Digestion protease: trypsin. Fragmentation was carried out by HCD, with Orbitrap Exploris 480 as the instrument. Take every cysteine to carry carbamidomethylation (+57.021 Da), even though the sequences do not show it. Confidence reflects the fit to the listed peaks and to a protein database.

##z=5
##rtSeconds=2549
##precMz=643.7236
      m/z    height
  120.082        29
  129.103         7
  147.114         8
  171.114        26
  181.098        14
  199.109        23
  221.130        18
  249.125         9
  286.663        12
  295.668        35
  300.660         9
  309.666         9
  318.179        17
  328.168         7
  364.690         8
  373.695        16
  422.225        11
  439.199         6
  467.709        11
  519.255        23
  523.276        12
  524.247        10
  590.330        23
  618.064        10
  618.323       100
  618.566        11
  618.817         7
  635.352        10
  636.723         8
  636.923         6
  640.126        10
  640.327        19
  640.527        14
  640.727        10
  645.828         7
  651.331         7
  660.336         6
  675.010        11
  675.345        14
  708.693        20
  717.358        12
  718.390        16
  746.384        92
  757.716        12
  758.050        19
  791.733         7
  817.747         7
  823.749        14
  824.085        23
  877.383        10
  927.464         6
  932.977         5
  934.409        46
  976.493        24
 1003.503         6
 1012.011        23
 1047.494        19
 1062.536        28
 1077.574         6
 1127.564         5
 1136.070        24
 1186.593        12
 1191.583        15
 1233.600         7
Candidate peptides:
* SSRTSVQPTFTASQYRALSVLGCGHTSSTK (prob. 99%)
Modifications: only the fixed ones
Formula: C135H220N42O47S
Monoisotopic mass: 3213.5837 Da
Error: -0.6 ppm
Intensity explained: 84%
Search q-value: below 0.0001
Residues the ladder does not order: S1-S5, Q14-L18, S19-V20, S27-T29
Annotated peaks: Imm-F = 120.082; y1-H2O = 129.103; y1 = 147.114; LG internal = 171.114; PT-H2O internal = 181.098; PT internal = 199.109; TF-CO internal = 221.130; TF internal = 249.125; b6-H2O++ = 300.660; b6++ = 309.666; b7-H2O++ = 364.690; b7++ = 373.695; y4 = 422.225; y8++ = 439.199; y9++ = 467.709; b5 = 519.255; y5 = 523.276; y10++ = 524.247; a6 = 590.330; b6 = 618.323; prec-H2O^5 = 640.126; prec-NH3^5 = 640.327; prec-NH3^5 iso1 = 640.527; prec-NH3^5 iso2 = 640.727; y18+++ = 651.331; y6 = 660.336; y19+++ = 675.010; y19+++ iso1 = 675.345; y20+++ = 708.693; y7 = 717.358; a7 = 718.390; b7 = 746.384; y21+++ = 757.716; y21+++ iso1 = 758.050; y23+++ = 823.749; y23+++ iso1 = 824.085; y8 = 877.383; b9-NH3 = 927.464; y17++ = 932.977; y9 = 934.409; y18++ = 976.493; y19-NH3++ = 1003.503; y19++ = 1012.011; y10 = 1047.494; y20++ = 1062.536; y21-NH3++ = 1127.564; y21++ = 1136.070; y22++ = 1186.593; y12 = 1233.600